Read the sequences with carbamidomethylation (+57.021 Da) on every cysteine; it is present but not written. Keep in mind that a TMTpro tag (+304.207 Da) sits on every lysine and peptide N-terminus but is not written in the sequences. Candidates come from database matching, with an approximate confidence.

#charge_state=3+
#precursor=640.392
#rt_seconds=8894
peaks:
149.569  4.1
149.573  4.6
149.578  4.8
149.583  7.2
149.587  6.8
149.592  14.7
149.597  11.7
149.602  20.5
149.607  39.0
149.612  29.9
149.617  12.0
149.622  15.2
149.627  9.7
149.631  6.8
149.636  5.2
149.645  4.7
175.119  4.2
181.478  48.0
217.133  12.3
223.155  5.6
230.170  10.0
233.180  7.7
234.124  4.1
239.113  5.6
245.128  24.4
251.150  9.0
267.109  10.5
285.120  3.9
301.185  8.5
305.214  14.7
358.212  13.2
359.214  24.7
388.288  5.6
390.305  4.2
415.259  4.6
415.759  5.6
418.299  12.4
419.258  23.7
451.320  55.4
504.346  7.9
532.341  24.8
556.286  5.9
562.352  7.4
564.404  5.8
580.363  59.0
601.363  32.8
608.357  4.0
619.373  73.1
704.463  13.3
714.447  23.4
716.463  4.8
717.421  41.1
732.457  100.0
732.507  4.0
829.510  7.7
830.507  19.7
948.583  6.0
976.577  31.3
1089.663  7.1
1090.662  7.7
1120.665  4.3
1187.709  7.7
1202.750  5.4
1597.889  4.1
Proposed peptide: NLSLPFILHEK (firm, 99%)
Mods: only the fixed ones; Calculated mass: 1918.1537 Da; Matched intensity: 67%; Protein: Cationic amino acid transporter 2 (Slc7a2, P18581); Taxon: Mus musculus; Residues whose order the peaks leave open: none
Interpreted peaks: {"451.320": "y1", "580.363": "y2", "717.421": "y3", "359.214": "y3^2", "830.507": "y4", "415.759": "y4^2", "1090.662": "y6", "1187.709": "y7", "419.258": "b1", "532.341": "b2", "619.373": "b3", "732.457": "b4", "829.510": "b5", "976.577": "b6", "1089.663": "b7", "1202.750": "b8", "562.352": "y2-H2O", "601.363": "b3-H2O", "714.447": "b4-H2O", "504.346": "a2", "704.463": "a4", "948.583": "a6", "217.133": "int(PF-CO)", "223.155": "int(LH-CO)", "239.113": "int(HE-CO)", "245.128": "int(PF)", "251.150": "int(LH)", "267.109": "int(HE)", "358.212": "int(LPF)", "608.357": "int(PFILH)", "305.214": "cleaved tag"}

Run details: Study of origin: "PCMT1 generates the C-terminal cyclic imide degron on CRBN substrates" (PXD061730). Species in the dataset: Homo sapiens and Mus musculus. Conditions of this sample: run type: fraction series; material: hippocampus; tmt channels: wild type and Crbn knockout mice (4 each); fraction: 10. Proteolysis was carried out with trypsin. Fragmentation by HCD; spectra measured on Orbitrap Eclipse.